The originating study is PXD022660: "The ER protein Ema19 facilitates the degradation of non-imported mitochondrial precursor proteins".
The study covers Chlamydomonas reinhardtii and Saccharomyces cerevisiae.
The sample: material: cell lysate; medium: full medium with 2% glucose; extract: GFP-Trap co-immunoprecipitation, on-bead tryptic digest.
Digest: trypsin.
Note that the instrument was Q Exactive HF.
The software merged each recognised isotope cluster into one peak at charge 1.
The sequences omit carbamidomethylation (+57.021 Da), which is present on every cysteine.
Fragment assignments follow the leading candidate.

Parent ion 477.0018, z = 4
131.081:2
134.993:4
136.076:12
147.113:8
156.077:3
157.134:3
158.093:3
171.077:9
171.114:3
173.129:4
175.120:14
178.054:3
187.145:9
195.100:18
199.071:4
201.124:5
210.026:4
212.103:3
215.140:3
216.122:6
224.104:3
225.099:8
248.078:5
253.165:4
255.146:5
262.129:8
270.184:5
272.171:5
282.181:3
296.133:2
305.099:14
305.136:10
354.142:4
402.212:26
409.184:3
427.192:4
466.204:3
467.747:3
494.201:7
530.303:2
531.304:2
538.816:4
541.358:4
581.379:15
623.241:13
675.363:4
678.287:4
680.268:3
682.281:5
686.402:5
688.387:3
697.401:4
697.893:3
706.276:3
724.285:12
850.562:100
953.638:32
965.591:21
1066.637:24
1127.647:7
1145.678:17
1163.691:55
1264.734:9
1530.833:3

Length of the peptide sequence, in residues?
Its length is 17 residues.

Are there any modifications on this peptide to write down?
No.

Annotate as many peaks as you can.
- y1 +R, 175.120
- y2 +P, 272.171
- y5 +PVI, 581.379
- y7 +LR, 850.562
- y8 +D, 965.591
- y9 +T, 1066.637
- y10 +P, 1163.691
- y11 +T, 1264.734
- y12²⁺ +E, 697.401
- y13 +H, 1530.833
- y1-NH3, 158.093
- y2-NH3, 255.146
- y10-H2O, 1145.678
- y12-H2O²⁺, 688.387
- b2-H2O, 199.071
- b5-H2O, 494.201
- b6-H2O, 623.241
- b7-H2O, 724.285
- int(SH), 225.099
- int(ASH), 296.133
- int(SHE), 354.142

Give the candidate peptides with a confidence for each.
ESASHETPTDLRPVIPR - 99%

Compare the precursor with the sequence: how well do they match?
The calculated m/z is 477.0011, so the error is +1.5 ppm.

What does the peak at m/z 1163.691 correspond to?
The peak at m/z 1163.691 is assigned to y10, which represents the last 10 residues (PTDLRPVIPR), charge 1+.

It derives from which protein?
Protein EAP1 (EAP1, P36041, Saccharomyces cerevisiae), residues 262 to 278.

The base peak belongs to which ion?
The peak at m/z 850.562 comes from y7, that is, the last 7 residues (LRPVIPR), charge 1+.